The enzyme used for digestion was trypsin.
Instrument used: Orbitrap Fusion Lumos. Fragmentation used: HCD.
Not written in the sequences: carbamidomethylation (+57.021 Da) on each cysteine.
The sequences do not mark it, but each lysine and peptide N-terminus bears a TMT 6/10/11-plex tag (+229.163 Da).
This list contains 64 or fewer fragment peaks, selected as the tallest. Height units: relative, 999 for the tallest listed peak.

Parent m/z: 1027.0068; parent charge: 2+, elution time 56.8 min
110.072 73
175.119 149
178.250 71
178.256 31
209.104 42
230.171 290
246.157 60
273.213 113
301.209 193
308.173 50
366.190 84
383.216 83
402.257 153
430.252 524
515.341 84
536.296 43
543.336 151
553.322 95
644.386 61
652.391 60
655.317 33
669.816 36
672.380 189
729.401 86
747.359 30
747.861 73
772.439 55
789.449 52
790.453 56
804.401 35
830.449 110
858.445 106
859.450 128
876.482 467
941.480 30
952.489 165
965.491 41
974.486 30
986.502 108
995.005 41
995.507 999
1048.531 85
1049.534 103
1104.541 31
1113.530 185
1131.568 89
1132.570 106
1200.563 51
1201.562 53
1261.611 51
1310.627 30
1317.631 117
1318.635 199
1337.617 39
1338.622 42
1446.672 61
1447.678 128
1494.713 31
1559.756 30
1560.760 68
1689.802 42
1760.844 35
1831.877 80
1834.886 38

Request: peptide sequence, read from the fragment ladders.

The precursor ion (m/z 1027.0068, charge 2+) has a neutral mass of 2051.999 Da.

Here is the y series, read from the C-terminus and starting from water plus a proton (19.018):
y1 175.119: +156.101 = R
y2 246.157: +71.038 = A
y3 383.216: +137.059 = H
y5 553.322: +170.106 = a mass that would fit A + V, or G + L/I
y6 652.391: +99.069 = V
y7 789.449: +137.058 = H
y8 876.482: +87.033 = S
y10 1048.531: +172.049 = a mass that would fit D + G
Beyond the last y ion, up to the whole peptide (MH+): 1004.48 = an open gap

b-ion series, N-terminus onward, starting at 1.007 (a proton):
b1 301.209: +300.202 = A with the terminal +229.16
b2 430.252: +129.043 = E
b3 543.336: +113.084 = L/I
b4 672.380: +129.044 = E
b5 729.401: +57.021 = G
b6 858.445: +129.044 = E

Between the cleavages of b 858.445 and y 1048.531, by the precursor mass: 147.04 = M(+15.99)

These steps get as far as AELEGEM(+15.99)[gap 172.049]SHV[gap 170.106]HAR, leaving the gaps open. Read L as L or I.

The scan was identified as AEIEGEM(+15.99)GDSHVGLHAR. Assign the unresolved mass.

172.049: GD, 172.048 by calculation
170.106: GL, 170.106 by calculation
The whole peptide comes to 2051.990 Da, against 2051.999 measured.

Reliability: 99%
Assignments:
ion	m/z
immonium H	110.072
y1	175.119
int(HA)	209.104
intact tag	230.171
y2	246.157
a1	273.213
b1	301.209
int(GLH)	308.173
y3-NH3	366.190
y3	383.216
a2	402.257
b2	430.252
a3	515.341
y5-NH3	536.296
b3	543.336
y5	553.322
a4	644.386
y6	652.391
b4	672.380
b5	729.401
y7	789.449
a6	830.449
b6	858.445
y8-NH3	859.450
y8	876.482
b7-CH4SO	941.480
y9-NH3	974.486
p-CH4SO++	995.005
y10	1048.531
y10 M+1	1049.534
b9-CH4SO	1113.530
y11-CH4SO	1131.568
y11-CH4SO M+1	1132.570
b10-CH4SO	1200.563
b10-CH4SO M+1	1201.562
y13-CH4SO	1317.631
b11-CH4SO	1337.617
b11-CH4SO M+1	1338.622
y14-CH4SO	1446.672
y15-CH4SO	1559.756